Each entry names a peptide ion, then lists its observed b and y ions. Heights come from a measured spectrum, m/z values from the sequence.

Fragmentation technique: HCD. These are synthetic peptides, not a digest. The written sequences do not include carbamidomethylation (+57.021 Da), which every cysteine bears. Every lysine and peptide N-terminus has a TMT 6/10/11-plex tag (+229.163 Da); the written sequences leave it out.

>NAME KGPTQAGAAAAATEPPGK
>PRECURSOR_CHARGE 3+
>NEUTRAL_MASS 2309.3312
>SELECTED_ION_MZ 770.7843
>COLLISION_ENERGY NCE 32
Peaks
m=265.679 h=80 [y3++];
m=314.205 h=410 [y4++];
m=376.276 h=20 [y1+];
m=433.297 h=50 [y2+];
m=485.808 h=40 [b5++];
m=521.326 h=50 [b6++];
m=530.350 h=170 [y3+];
m=549.837 h=70 [b7++];
m=585.356 h=200 [b8++];
m=587.428 h=20 [b1+];
m=620.874 h=370 [b9++];
m=627.403 h=1000 [y4+];
m=656.393 h=490 [b10++];
m=691.911 h=540 [b11++];
m=727.430 h=380 [b12++];
m=756.445 h=100 [y5+];
m=777.954 h=190 [b13++];
m=842.475 h=350 [b14++];
m=857.493 h=110 [y6+];
m=891.002 h=10 [b15++];
m=928.530 h=80 [y7+];
m=999.567 h=40 [y8+];
m=1041.646 h=10 [b6+];
m=1070.604 h=20 [y9+];
m=1141.641 h=10 [y10+];
m=1169.704 h=10 [b8+];
m=1240.741 h=10 [b9+];
m=1311.779 h=10 [b10+];
m=1382.816 h=10 [b11+];
m=1683.943 h=10 [b14+]

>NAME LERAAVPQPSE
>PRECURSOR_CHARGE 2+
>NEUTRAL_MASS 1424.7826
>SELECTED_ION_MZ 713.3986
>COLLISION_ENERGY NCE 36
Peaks
m=148.060 h=20 [y1+];
m=235.092 h=250 [y2+];
m=332.145 h=1000 [y3+];
m=343.254 h=40 [b1+];
m=385.740 h=80 [b5++];
m=435.274 h=190 [b6++];
m=460.204 h=20 [y4+];
m=472.297 h=40 [b2+];
m=483.800 h=240 [b7++];
m=547.830 h=770 [b8++];
m=557.257 h=130 [y5+];
m=596.356 h=80 [b9++];
m=628.398 h=30 [b3+];
m=639.872 h=120 [b10++];
m=656.325 h=20 [y6+];
m=699.435 h=20 [b4+];
m=770.472 h=90 [b5+];
m=869.541 h=300 [b6+];
m=954.500 h=20 [y9+];
m=966.593 h=20 [b7+];
m=1083.543 h=20 [y10+];
m=1094.652 h=280 [b8+]

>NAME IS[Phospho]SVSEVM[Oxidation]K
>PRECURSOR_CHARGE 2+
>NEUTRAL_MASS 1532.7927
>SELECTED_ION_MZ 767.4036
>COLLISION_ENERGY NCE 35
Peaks
m=343.254 h=1000 [b1+];
m=376.276 h=760 [y1+];
m=510.253 h=140 [b2+];
m=523.311 h=140 [y2+];
m=597.285 h=60 [b3+];
m=622.380 h=120 [y3+];
m=696.353 h=150 [b4+];
m=751.422 h=60 [y4+];
m=838.454 h=150 [y5+];
m=912.428 h=80 [b6+];
m=937.523 h=50 [y6+];
m=1024.555 h=130 [y7+]

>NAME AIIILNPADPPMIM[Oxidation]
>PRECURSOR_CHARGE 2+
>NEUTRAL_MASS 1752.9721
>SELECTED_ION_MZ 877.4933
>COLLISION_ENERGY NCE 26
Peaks
m=166.053 h=30 [y1+];
m=279.137 h=70 [y2+];
m=414.291 h=30 [b2+];
m=507.231 h=80 [y4+];
m=527.375 h=40 [b3+];
m=604.283 h=1000 [y5+];
m=640.460 h=100 [b4+];
m=719.310 h=70 [y6+];
m=753.544 h=150 [b5+];
m=867.586 h=290 [b6+];
m=887.400 h=70 [y8+];
m=1035.676 h=100 [b8+];
m=1150.703 h=650 [b9+]

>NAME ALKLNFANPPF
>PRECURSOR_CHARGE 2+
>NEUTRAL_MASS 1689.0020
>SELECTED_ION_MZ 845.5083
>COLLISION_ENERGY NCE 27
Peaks
m=263.139 h=100 [y2+];
m=360.192 h=1000 [y3+];
m=414.291 h=10 [b2+];
m=474.235 h=60 [y4+];
m=499.842 h=20 [b5++];
m=573.376 h=40 [b6++];
m=608.895 h=100 [b7++];
m=665.916 h=840 [b8++];
m=714.442 h=280 [b9++];
m=771.549 h=20 [b3+];
m=884.633 h=20 [b4+];
m=998.676 h=20 [b5+];
m=1145.745 h=20 [b6+];
m=1216.782 h=80 [b7+];
m=1330.825 h=480 [b8+]

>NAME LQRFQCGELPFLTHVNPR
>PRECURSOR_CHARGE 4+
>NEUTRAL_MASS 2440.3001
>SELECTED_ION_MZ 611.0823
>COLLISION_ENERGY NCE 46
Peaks
m=175.119 h=300 [y1+];
m=272.172 h=240 [y2+];
m=311.675 h=80 [y5++];
m=314.211 h=70 [b3++];
m=343.254 h=170 [b1+];
m=362.198 h=10 [y6++];
m=386.215 h=140 [y3+];
m=387.745 h=40 [b4++];
m=451.774 h=90 [b5++];
m=471.313 h=80 [b2+];
m=485.283 h=380 [y4+];
m=531.789 h=90 [b6++];
m=560.300 h=200 [b7++];
m=622.342 h=190 [y5+];
m=624.821 h=1000 [b8++];
m=627.414 h=20 [b3+];
m=681.364 h=140 [b9++];
m=723.390 h=190 [y6+];
m=729.890 h=20 [b10++];
m=774.482 h=30 [b4+];
m=803.424 h=20 [b11++];
m=836.474 h=70 [y7+];
m=902.541 h=30 [b5+];
m=983.542 h=30 [y8+];
m=1080.595 h=30 [y9+];
m=1119.593 h=30 [b7+];
m=1248.636 h=190 [b8+];
m=1361.720 h=10 [b9+]

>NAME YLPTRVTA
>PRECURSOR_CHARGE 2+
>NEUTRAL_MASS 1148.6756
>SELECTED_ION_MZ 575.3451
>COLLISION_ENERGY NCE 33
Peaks
m=191.103 h=340 [y2+];
m=290.171 h=40 [y3+];
m=393.234 h=600 [b1+];
m=430.763 h=790 [b5++];
m=446.272 h=30 [y4+];
m=480.297 h=220 [b6++];
m=506.318 h=1000 [b2+];
m=530.821 h=400 [b7++];
m=644.373 h=630 [y6+];
m=704.418 h=130 [b4+];
m=757.457 h=460 [y7+]

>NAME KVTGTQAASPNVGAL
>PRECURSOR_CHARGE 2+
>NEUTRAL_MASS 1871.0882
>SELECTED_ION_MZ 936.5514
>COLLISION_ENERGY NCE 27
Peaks
m=203.139 h=20 [y2+];
m=359.229 h=50 [y4+];
m=570.325 h=520 [y6+];
m=572.858 h=120 [b7++];
m=587.428 h=40 [b1+];
m=608.377 h=250 [b8++];
m=651.893 h=650 [b9++];
m=657.357 h=130 [y7+];
m=686.497 h=40 [b2+];
m=700.419 h=10 [b10++];
m=728.394 h=10 [y8+];
m=757.441 h=820 [b11++];
m=787.544 h=40 [b3+];
m=806.975 h=1000 [b12++];
m=835.486 h=480 [b13++];
m=844.566 h=20 [b4+];
m=871.004 h=530 [b14++];
m=945.613 h=30 [b5+];
m=1073.672 h=80 [b6+];
m=1144.709 h=120 [b7+];
m=1215.746 h=260 [b8+];
m=1302.778 h=490 [b9+]